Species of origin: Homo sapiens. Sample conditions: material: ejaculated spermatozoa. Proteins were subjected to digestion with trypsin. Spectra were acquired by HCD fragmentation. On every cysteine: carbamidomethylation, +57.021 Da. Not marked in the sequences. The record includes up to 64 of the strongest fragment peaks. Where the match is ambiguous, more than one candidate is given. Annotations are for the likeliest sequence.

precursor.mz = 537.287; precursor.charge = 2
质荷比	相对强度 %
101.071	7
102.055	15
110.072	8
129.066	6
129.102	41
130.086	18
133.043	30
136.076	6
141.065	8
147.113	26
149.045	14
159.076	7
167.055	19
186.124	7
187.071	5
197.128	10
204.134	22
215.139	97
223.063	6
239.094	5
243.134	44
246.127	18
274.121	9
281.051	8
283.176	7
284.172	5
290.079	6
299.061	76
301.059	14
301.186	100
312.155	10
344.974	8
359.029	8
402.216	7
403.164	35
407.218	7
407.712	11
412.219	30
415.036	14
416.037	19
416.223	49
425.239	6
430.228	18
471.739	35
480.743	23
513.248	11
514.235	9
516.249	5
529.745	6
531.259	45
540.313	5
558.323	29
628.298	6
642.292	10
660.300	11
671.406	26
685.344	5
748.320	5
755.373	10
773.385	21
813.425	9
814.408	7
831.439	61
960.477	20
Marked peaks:
- y(1), 147.11
- y(2), 204.13
- y(3), 301.19
- y(4), 430.23
- y(5), 558.32
- y(6), 671.41
- y(7), 831.44
- y(7)^2, 416.22
- y(8), 960.48
- y(8)^2, 480.74
- b(2), 243.13
- b(3), 403.16
- b(4), 516.25
- b(6), 773.39
- y(1)-H2O, 129.10
- y(1)-NH3, 130.09
- y(2)-H2O, 186.12
- y(3)-H2O, 283.18
- y(4)-H2O, 412.22
- y(5)-H2O, 540.31
- y(7)-H2O, 813.43
- y(7)-NH3, 814.41
- y(7)-H2O^2, 407.22
- y(7)-NH3^2, 407.71
- y(8)-H2O^2, 471.74
- b(6)-H2O, 755.37
- a(2), 215.14
- int. CL-CO, 246.13
- int. CL, 274.12
- int. EC, 290.08
- int. CLK, 402.22
- int. ECLK, 531.26
- imm. E, 102.06
- imm. C(cam), 133.04
Leading candidate: LECLKEPGK
Confidence in the match: 0.99
Chemical formula: C46H80N12O15S
Calculated monoisotopic mass: 1072.5587 Da
Explained intensity: 73%
Protein: Calcium-binding tyrosine phosphorylation-regulated protein (CABYR, O75952)
Protein's organism: Homo sapiens
Neutral mass: 1072.559 Da
Order not shown by the fragments: none